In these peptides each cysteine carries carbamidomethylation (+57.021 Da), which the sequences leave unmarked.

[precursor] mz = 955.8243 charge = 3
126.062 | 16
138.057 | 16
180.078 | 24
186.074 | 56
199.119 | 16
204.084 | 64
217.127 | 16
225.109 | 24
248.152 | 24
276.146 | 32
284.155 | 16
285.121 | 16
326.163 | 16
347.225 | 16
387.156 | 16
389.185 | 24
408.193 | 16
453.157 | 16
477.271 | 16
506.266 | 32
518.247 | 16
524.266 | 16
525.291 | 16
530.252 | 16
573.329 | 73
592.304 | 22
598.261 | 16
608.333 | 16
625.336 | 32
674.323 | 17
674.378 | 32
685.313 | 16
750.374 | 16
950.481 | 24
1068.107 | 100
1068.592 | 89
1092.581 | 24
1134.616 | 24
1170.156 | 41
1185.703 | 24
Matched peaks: none
Suggested sequence: unidentified
Measured neutral mass: 2864.451 Da

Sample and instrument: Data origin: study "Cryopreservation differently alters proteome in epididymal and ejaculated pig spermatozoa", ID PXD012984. The sample was taken from Sus scrofa domesticus. Sample details: material: spermatozoa. Enzyme used for proteolysis: trypsin. Spectra were acquired on TripleTOF 5600.